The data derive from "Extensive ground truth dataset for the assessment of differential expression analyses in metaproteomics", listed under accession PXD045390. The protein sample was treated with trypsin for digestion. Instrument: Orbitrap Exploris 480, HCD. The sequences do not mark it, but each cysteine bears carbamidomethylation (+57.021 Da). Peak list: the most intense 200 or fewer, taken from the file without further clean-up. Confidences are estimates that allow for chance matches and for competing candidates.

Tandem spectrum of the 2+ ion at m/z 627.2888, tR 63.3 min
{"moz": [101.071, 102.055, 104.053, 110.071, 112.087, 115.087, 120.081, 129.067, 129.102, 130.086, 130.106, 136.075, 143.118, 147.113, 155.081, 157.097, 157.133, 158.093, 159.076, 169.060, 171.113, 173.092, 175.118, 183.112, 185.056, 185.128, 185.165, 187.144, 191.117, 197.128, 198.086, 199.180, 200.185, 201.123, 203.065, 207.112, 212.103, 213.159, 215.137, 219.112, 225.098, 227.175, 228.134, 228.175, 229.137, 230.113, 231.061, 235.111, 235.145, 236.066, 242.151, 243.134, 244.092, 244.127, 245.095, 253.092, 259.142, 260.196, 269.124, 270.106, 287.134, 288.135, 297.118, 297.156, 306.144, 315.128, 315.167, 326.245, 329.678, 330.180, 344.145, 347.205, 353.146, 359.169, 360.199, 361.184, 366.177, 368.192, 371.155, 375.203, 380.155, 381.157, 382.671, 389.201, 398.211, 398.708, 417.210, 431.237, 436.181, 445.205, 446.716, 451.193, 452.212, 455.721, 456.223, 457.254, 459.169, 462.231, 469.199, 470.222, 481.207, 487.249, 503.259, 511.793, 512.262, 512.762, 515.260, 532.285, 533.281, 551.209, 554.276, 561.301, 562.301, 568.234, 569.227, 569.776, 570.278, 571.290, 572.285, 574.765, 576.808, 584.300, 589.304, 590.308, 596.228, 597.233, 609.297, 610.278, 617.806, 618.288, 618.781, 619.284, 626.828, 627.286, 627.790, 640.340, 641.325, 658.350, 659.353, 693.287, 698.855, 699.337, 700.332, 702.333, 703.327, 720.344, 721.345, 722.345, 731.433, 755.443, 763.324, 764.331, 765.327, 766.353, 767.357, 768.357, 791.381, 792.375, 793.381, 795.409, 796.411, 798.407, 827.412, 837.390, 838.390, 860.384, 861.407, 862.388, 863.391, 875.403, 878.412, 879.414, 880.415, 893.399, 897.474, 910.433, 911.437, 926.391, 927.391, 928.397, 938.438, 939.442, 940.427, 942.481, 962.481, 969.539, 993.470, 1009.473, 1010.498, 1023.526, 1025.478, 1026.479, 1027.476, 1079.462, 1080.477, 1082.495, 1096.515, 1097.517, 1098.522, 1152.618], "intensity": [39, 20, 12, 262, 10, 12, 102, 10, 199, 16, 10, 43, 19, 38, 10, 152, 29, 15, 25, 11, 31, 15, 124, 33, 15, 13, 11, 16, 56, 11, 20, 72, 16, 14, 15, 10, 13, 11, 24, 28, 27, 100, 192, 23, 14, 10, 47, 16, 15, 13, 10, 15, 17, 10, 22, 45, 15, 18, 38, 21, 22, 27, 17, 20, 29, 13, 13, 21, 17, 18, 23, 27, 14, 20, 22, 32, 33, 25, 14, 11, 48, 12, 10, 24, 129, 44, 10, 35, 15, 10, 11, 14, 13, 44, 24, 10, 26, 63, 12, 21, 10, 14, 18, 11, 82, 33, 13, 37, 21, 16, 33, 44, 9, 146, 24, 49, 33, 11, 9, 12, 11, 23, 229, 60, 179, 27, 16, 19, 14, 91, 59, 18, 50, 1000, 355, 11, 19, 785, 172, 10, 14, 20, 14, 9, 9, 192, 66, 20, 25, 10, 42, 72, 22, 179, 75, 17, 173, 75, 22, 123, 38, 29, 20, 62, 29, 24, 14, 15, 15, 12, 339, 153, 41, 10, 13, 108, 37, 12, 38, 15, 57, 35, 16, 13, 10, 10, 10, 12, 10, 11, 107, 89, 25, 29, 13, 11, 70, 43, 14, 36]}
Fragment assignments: Imm-E 102.055, Imm-H 110.071, Imm-R-17 112.087, y1-17 158.093, y1 175.118, a2 203.065, b2 231.061, y2-17 287.134, y6(2+) 329.678, b3 344.145, y3 361.184, internal IDH 366.177, y7-18(2+) 389.201, y7(2+) 398.211, y4-17 445.205, y8-18(2+) 446.716, y8(2+) 455.721, y8(2+)+i 456.223, b4 459.169, y4 462.231, y9-18(2+) 503.259, y9(2+) 512.262, y9(2+)+i 512.762, y5 561.301, y5+i 562.301, a5 568.234, y10(2+) 569.776, y10(2+)+i 570.278, b5 596.228, b5+i 597.233, prec-18(2+) 618.288, prec-17(2+) 618.781, prec-17(2+)+i 619.284, prec(2+) 627.286, prec(2+)+i 627.790, y6-18 640.340, y6-17 641.325, y6 658.350, y6+i 659.353, b6 693.287, y7 795.409, y7+i 796.411, b8 893.399, y8 910.433, y8+i 911.437, y9 1023.526, b10 1079.462
Call: DDIDHPVTGER
Est. probability: 99%
Other possibilities: none
Mods: none
Elemental formula: C51H80N16O21
Monoisotopic mass: 1252.5684 Da
Precursor error: -4.3 ppm
Intensity explained: 45%
Bonds covered: 9 of 10
Observed mass: 1252.563 Da
Peptide ends: one end was not made by the enzyme
Order taken from the database: G9-E10